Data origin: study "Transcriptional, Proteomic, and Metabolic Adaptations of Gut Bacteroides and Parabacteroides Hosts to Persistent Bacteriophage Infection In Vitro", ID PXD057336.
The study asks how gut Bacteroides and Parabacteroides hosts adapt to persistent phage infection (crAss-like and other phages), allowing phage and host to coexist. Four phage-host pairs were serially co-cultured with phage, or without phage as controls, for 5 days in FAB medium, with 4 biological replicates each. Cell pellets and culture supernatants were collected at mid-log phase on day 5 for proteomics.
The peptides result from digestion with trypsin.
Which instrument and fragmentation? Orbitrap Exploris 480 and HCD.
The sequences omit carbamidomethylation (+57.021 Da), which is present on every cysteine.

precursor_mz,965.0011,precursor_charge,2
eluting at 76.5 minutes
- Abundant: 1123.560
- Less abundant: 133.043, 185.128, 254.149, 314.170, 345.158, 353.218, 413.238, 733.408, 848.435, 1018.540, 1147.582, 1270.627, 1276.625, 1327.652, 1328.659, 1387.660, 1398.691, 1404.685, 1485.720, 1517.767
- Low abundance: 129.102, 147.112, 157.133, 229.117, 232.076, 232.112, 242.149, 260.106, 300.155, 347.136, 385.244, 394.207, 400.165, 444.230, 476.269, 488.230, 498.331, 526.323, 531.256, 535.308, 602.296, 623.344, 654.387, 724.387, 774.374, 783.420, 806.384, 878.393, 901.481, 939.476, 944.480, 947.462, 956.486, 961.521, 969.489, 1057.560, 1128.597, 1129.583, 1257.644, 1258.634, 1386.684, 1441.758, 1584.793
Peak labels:
* 147.112 = y1
* 774.374 = y7
* 944.480 = y9
* 1057.560 = y10
* 1128.597 = y11
* 1257.644 = y12
* 1328.659 = y13
* 1441.758 = y14
* 488.230 = b5
* 848.435 = b17++
* 129.102 = y1-H2O
* 956.486 = p-NH3++
Sequence: LTSGEIAEALGLTHSNTSK (strong)
Chemical formula: C81H137N23O31
Backbone bonds with an ion: 9 of 18
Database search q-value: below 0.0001
Measured neutral mass: 1927.988 Da
Another precursor seems to contribute: IACVSAGFPSSQTFTEVK, 2+, precursor 964.97. Ions: b2 185.128, b3 345.158, y4 476.269, b5 531.256, b6 602.296, y6 724.387, b8 806.384, y8 939.476, y10 1123.560, y11 1270.627, y12 1327.652, y13 1398.691, y14 1485.720, y15 1584.793